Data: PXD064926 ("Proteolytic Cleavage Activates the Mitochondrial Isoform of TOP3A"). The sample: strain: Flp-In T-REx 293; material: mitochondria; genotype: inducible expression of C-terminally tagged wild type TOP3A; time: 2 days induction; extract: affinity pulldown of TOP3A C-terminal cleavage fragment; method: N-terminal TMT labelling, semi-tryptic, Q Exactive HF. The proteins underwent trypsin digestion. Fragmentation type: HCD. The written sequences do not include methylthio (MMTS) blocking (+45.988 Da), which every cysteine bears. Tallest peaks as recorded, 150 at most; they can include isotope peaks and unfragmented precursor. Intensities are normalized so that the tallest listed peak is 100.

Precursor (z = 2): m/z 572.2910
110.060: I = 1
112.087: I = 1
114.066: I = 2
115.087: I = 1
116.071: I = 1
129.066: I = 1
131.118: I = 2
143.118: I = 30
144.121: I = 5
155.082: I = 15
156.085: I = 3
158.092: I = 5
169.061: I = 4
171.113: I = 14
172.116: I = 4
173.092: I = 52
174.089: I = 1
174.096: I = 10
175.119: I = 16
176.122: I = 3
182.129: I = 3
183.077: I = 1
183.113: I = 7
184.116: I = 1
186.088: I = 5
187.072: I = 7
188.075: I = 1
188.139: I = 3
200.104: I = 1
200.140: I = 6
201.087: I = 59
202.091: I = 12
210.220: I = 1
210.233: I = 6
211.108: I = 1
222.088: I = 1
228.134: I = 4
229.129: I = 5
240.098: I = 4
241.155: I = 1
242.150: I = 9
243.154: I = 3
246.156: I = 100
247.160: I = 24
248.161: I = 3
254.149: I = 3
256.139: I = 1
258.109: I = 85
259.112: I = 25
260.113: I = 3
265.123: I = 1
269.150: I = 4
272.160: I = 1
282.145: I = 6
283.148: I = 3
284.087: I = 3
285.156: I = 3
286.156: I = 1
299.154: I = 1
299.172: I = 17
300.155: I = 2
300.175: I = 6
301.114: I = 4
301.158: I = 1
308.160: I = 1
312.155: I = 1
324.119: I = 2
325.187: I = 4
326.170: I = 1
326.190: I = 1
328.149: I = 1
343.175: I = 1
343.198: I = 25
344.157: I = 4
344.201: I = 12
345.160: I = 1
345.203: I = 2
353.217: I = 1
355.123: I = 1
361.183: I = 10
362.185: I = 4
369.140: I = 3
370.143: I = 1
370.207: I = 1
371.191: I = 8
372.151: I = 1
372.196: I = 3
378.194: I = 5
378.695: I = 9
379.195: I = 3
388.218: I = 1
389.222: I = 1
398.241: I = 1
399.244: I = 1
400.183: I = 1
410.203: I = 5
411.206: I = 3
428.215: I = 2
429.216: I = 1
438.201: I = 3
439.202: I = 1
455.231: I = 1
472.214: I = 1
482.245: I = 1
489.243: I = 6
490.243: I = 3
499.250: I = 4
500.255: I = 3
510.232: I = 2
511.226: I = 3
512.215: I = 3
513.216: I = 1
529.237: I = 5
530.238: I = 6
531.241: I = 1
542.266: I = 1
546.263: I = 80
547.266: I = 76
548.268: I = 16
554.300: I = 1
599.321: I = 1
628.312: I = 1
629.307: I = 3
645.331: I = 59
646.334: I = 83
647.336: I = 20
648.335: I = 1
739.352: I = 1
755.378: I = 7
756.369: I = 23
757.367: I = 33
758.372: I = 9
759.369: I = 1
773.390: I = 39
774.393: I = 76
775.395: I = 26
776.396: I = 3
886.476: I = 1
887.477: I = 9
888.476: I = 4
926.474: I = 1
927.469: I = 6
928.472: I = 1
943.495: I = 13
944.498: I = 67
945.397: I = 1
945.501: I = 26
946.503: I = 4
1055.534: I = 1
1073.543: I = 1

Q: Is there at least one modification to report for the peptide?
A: None to report.

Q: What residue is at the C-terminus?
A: R (arginine).

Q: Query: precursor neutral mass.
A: Neutral mass = 2 × (m/z − 1.00728) = 1142.567 Da.

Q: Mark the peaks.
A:
- Imm-R-NH3, 112.087
- int(GL-CO), 143.118
- int(GL-CO) iso1, 144.121
- y1-NH3, 158.092
- int(EG-H2O), 169.061
- int(GL), 171.113
- int(GL) iso1, 172.116
- a2, 173.092
- a2 iso1, 174.096
- y1, 175.119
- y1 iso1, 176.122
- b2-H2O, 183.077
- int(GQ), 186.088
- int(EG), 187.072
- int(EG) iso1, 188.075
- int(QV-CO), 200.140
- b2, 201.087
- b2 iso1, 202.091
- int(QV), 228.134
- y2-NH3, 229.129
- b3-H2O, 240.098
- int(LQ), 242.150
- int(LQ) iso1, 243.154
- y2, 246.156
- y2 iso1, 247.160
- y2 iso2, 248.161
- b3, 258.109
- b3 iso1, 259.112
- b3 iso2, 260.113
- y5-NH3^2, 265.123
- int(EGL-H2O), 282.145
- int(QVG), 285.156
- int(QVG) iso1, 286.156
- int(GLQ), 299.172
- int(EGL), 300.155
- int(GLQ) iso1, 300.175
- int(GQD), 301.114
- int(EGL) iso1, 301.158
- y3-H2O, 343.175
- a4, 343.198
- y3-NH3, 344.157
- a4 iso1, 344.201
- y3-NH3 iso1, 345.160
- a4 iso2, 345.203
- y3, 361.183
- y3 iso1, 362.185
- b4, 371.191
- int(GQDA), 372.151
- b4 iso1, 372.196
- y7-H2O^2, 378.194
- int(GLQV), 398.241
- int(VGQD), 400.183
- int(EGLQ), 428.215
- int(EGLQ) iso1, 429.216
- y4-NH3, 472.214
- y4, 489.243
- y4 iso1, 490.243
- b5, 499.250
- b5 iso1, 500.255
- y5-NH3, 529.237
- y5, 546.263
- y6, 645.331
- y7-H2O, 755.378
- y7-NH3, 756.369
- y7, 773.390
- y8, 886.476
- y9-NH3, 926.474
- y9, 943.495

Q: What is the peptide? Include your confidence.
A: AEGLQVGQDAR 99%

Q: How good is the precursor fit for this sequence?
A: m/z (calc) = 572.2913; error = -0.5 ppm.

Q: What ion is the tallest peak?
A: Assignment for m/z 246.156: y2, i.e. the last 2 residues (AR), charge 1+.